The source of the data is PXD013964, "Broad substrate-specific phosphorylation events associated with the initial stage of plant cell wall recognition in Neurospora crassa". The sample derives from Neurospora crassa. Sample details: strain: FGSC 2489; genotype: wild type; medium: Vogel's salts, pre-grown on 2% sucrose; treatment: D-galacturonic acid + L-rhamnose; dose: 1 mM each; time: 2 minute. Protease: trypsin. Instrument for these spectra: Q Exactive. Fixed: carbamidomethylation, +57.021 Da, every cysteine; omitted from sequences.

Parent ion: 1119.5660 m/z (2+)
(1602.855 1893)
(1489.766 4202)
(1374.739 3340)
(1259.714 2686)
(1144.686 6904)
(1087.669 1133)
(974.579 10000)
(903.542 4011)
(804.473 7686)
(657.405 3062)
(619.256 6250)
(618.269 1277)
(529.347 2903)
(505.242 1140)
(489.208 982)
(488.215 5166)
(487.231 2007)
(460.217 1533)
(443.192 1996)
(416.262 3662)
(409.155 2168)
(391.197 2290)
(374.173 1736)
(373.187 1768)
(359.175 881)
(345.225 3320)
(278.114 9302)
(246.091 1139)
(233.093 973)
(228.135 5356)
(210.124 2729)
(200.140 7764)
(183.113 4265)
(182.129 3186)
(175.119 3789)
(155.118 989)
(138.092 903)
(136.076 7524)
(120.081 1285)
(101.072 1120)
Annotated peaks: 101.072 a1, 120.081 imm F, 136.076 imm Y, 175.119 y1, 200.140 a2, 210.124 b2-H2O, 228.135 b2, 246.091 int(NM), 278.114 int(YN), 345.225 y3, 359.175 int(NML), 373.187 b3-H2O, 374.173 b3-NH3, 391.197 b3, 409.155 int(YNM), 416.262 y4, 487.231 b4-H2O, 488.215 b4-NH3, 505.242 b4, 529.347 y5, 618.269 b5-H2O, 619.256 b5-NH3, 657.405 y6, 804.473 y7, 903.542 y8, 974.579 y9, 1087.669 y10, 1144.686 y11, 1259.714 y12, 1374.739 y13, 1489.766 y14, 1602.855 y15
Call: QVYNMLDDDGIAVFQLAGLR, near certain, 99%
Elemental formula: C99H156N26O31S | Monoisotopic mass: 2237.1151 Da | Precursor mass error: +1.1 ppm | Explained intensity: 89% | Bond coverage: 17 of 19 | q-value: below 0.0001 | Organism: Neurospora crassa